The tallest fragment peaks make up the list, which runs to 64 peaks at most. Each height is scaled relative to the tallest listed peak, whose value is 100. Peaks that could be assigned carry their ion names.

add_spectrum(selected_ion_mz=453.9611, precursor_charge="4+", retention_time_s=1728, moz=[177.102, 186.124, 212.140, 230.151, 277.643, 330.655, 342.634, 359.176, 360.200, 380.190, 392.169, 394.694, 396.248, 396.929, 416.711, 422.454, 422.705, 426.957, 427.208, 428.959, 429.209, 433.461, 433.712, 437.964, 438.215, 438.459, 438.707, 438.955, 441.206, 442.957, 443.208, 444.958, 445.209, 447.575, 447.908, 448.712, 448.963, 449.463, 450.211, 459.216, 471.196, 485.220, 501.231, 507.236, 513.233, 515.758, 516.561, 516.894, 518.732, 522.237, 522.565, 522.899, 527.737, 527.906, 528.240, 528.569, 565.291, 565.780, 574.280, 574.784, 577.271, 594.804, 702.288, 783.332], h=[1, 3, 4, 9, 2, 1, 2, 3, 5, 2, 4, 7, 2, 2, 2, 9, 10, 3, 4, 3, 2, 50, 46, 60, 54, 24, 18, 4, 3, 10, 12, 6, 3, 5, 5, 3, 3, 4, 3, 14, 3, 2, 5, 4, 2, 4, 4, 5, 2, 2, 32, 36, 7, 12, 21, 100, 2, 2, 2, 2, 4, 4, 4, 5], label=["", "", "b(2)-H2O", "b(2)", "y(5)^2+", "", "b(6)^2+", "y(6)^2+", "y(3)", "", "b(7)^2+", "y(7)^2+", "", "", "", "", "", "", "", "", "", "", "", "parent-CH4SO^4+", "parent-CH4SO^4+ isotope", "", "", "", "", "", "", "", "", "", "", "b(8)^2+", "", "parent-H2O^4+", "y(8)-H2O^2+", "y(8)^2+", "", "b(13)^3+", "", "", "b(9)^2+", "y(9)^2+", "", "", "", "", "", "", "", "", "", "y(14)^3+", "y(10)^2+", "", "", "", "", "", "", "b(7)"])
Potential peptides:
#1 TKPADM(ox)VIEAYGHGQR, carrying an aluminium ion in place of three protons (+23.958 Da) at an undetermined site, probable
Protein match: Pyridoxal phosphate homeostasis protein (PLPBP, O94903) | Position in protein: 48-63 | Protein's organism: Homo sapiens | Precursor neutral mass: 1811.815 Da

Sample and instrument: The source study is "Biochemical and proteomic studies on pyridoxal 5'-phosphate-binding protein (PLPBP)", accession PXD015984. Sampled organism(s): Homo sapiens. Conditions of this sample: treatment: DSSO cross-linking. Proteolytic enzyme: trypsin. Data were collected with CID fragmentation on Orbitrap Fusion ETD.